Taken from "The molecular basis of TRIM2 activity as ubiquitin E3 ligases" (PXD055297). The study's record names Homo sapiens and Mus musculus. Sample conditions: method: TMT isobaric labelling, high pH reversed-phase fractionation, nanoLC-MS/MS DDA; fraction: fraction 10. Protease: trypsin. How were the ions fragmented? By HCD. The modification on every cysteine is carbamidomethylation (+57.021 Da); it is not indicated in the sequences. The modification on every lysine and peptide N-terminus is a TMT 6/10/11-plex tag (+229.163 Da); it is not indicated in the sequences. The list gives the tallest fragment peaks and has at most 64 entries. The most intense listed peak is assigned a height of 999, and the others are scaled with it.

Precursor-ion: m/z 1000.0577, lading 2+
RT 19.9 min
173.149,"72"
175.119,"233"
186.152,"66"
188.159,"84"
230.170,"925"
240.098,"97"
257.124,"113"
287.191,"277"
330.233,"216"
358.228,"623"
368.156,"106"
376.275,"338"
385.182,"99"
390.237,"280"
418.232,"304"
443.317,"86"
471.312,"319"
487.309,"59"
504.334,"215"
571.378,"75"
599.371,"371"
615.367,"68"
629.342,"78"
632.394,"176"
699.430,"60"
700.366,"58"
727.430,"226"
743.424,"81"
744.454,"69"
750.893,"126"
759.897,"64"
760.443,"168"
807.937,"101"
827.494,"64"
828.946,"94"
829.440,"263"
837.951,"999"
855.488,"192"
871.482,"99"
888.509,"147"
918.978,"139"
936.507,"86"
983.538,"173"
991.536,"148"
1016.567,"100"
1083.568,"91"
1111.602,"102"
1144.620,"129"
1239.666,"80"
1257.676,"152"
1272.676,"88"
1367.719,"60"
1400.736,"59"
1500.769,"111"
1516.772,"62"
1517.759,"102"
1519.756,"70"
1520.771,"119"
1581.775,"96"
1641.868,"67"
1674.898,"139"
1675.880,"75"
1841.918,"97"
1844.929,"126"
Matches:
1. QLQQQQQQQQQK: 99%
Molecular formula: C78[13C]8H145N25[15N]2O27; Mass error: -0.2 ppm; Share of listed intensity explained: 54%; Backbone bonds with an ion: 11 of 11; Neutral mass: 1998.101 Da
Assignments:
230.170	intact tag
257.124	int. QQ
330.233	a1
358.228	b1
376.275	y1
385.182	int. QQQ
443.317	a2
471.312	b2
487.309	y2-NH3
504.334	y2
571.378	a3
599.371	b3
615.367	y3-NH3
632.394	y3
699.430	a4
727.430	b4
743.424	y4-NH3
760.443	y4
827.494	a5
855.488	b5
871.482	y5-NH3
888.509	y5
983.538	b6
991.536	precursor-NH3++
1016.567	y6
1111.602	b7
1144.620	y7
1239.666	b8
1272.676	y8
1367.719	b9
1400.736	y9
1641.868	y11